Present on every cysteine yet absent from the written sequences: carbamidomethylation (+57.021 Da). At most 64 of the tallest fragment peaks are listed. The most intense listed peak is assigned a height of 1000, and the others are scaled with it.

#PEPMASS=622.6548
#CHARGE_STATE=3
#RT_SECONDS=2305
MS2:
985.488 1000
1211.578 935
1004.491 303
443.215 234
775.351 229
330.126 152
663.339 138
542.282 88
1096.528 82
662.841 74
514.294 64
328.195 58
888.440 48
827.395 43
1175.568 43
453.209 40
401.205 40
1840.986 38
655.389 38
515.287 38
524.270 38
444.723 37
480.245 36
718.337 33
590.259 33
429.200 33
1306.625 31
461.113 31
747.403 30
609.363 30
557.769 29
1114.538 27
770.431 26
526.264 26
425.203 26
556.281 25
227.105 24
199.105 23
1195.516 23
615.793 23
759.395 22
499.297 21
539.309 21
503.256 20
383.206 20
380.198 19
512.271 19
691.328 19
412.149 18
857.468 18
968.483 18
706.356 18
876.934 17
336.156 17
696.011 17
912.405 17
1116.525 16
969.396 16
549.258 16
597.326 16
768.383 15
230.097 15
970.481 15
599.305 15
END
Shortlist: {"LVDDVIPEPLGGAHYDR": 0.99}
Modifications: none; Chemical formula: C83H128N22O27; Calculated mass: 1864.9319 Da; Precursor mass error: +5.7 ppm; Intensity explained: 66%; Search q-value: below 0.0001; Protein: Acetyl-coenzyme A carboxylase carboxyl transferase subunit alpha (accA, A5FNY7); Protein positions: 259-275; Species: Flavobacterium johnsoniae; Precursor neutral mass: 1864.943 Da; Order not fixed by the main ion series: G12-A13, Y15-R17
Fragment assignments:
227.105  y3²⁺
425.203  b4-H2O
429.200  int VDDV
443.215  b4
444.723  y8²⁺
453.209  y3
524.270  b5-H2O
542.282  b5
549.258  y10-NH3²⁺
557.769  y10²⁺
590.259  y4
662.841  y12²⁺
718.337  y6
775.351  y7
827.395  y15²⁺
876.934  y16²⁺
888.440  y8
985.488  y9
1096.528  y10-H2O
1114.538  y10
1211.578  y11

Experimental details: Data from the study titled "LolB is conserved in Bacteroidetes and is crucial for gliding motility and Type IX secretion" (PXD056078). This one is from Flavobacterium johnsoniae. Digest: trypsin. Recorded on timsTOF Pro.